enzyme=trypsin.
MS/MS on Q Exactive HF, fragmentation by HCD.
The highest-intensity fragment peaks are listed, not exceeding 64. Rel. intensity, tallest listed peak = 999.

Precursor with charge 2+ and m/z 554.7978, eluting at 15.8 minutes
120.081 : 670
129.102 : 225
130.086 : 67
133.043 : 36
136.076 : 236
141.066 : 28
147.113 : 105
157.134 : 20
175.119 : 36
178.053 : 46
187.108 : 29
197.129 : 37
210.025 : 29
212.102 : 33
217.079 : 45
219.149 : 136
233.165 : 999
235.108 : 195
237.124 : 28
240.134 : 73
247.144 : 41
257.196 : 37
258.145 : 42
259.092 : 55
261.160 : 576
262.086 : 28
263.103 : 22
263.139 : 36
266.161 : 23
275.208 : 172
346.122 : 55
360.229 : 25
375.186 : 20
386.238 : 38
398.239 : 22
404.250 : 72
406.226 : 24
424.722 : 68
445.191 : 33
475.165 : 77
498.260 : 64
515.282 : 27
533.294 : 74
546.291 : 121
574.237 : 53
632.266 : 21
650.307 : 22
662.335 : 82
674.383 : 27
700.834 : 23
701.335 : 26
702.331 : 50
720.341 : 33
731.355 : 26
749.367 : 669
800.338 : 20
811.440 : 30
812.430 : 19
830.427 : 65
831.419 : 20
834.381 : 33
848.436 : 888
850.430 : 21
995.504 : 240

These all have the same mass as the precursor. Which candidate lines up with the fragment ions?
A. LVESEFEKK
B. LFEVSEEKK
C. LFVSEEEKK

The answer is C.

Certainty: 99%
Fragment matches: a2 233.165; y7 848.436; imm F 120.081; y6 749.367; b2 261.160; y8 995.504; y1-H2O 129.102; y2 275.208; internal-FV-CO 219.149; y1 147.113; y5 662.335; internal-SEEE 475.165; y4 533.294; y3 404.250; y7²⁺ 424.722; y1-NH3 130.086; y7-H2O 830.427; y8²⁺ 498.260; internal-SEE 346.122; internal-EE 259.092; y4-H2O²⁺ 258.145; internal-FV 247.144; y3-H2O 386.238; y2-H2O 257.196; b7 834.381; internal-VSEE 445.191; internal-VS 187.108; y4-H2O 515.282; y6-H2O 731.355; b3 360.229; y6²⁺ 375.186